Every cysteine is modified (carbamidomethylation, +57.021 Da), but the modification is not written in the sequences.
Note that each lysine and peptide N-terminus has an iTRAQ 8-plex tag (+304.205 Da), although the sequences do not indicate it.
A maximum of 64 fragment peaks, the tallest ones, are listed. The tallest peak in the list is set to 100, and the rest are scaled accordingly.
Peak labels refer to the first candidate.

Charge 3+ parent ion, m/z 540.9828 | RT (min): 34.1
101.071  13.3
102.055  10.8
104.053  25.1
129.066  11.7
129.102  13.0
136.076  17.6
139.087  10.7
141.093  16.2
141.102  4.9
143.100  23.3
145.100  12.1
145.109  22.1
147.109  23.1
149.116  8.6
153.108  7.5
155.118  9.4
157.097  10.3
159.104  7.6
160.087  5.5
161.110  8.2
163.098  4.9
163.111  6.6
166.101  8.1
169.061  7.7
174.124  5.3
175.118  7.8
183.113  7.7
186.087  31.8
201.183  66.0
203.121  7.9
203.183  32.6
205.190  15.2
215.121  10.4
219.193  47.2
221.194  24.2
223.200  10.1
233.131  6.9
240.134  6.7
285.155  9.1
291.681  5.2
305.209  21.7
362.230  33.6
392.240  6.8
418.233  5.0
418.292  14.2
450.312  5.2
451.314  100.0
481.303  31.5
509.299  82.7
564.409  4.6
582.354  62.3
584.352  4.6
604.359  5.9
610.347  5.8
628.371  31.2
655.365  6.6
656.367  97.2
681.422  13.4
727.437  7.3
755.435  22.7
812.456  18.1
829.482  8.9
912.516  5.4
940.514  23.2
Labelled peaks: y1 (451.314), y2 (582.354), y2^2+ (291.681), y3 (681.422), b1 (362.230), b2 (509.299), b3 (656.367), b4 (755.435), b5 (812.456), b6 (940.514), a2 (481.303), a3 (628.371), a4 (727.437), a6 (912.516), internal-VG-CO (129.102), internal-VG (157.097), internal-GQ (186.087), internal-VGQ (285.155), immonium Q (101.071), immonium M (104.053), whole tag (305.209)
Top hit: GFFVGQVMK (prob. 99%)
Theoretical neutral mass: 1619.9319 Da; Bonds covered: 8 of 8; Neutral mass: 1619.927 Da

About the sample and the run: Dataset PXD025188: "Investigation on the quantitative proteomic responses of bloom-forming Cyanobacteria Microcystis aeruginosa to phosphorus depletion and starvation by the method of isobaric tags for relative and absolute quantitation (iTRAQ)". The sample comes from Microcystis aeruginosa. Sample details: strain: FACHB-905; material: cells; medium: BG-11 with varied phosphorus; time: 7 days; mixed conditions: phosphorus 5.4 mg/L (2 replicates), 0.054 mg/L (3 replicates), 0 mg/L (3 replicates); fraction: SCX fraction 7. enzyme=trypsin. MS instrument: Q Exactive HF | fragmentation: HCD.